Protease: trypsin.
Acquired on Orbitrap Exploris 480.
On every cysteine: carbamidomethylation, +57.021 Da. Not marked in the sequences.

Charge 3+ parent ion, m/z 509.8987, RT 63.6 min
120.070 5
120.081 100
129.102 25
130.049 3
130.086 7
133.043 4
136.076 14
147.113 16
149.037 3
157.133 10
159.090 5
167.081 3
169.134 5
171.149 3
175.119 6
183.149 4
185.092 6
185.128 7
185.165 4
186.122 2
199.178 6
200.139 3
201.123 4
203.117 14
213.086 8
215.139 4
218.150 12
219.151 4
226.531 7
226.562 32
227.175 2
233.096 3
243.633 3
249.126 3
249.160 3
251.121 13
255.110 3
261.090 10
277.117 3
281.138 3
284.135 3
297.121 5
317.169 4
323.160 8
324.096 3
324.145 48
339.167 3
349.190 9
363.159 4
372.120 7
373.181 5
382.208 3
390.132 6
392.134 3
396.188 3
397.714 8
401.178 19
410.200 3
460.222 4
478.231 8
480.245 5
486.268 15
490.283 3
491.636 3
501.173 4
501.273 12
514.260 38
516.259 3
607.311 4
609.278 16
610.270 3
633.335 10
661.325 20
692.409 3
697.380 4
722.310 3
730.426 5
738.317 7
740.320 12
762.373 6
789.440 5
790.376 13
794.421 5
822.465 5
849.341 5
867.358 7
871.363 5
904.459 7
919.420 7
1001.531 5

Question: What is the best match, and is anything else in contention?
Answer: DREIFEEMEMAK
Conf.: 99%
Also possible: none found

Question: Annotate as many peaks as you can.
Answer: 147.113 y1; 218.150 y2; 349.190 y3; 478.231 y4; 609.278 y5; 738.317 y6; 867.358 y7; 401.178 b3; 514.260 b4; 661.325 b5; 790.376 b6; 919.420 b7; 129.102 y1-H2O; 130.086 y1-NH3; 200.139 y2-H2O; 201.123 y2-NH3; 460.222 y4-H2O; 849.341 y7-H2O; 255.110 b2-NH3; 249.126 b4-NH3++; 373.181 a3; 486.268 a4; 633.335 a5; 762.373 a6; 372.120 int. EEM-H2O; 390.132 int. EEM; 120.081 Imm-F

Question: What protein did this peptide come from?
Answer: Sodium:calcium antiporter (CBS1_09505, A0ABX5QU10), residues 155 to 166.

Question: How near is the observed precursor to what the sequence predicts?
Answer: The expected m/z is 509.8988, making the error -0.2 ppm.

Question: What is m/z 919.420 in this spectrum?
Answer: Ion: b7. m/z: 919.420. Corresponds to the first 7 residues (DREIFEE), charge 1+.

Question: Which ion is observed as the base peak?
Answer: Ion: Imm-F. m/z: 120.081. Corresponds to the immonium ion of phenylalanine.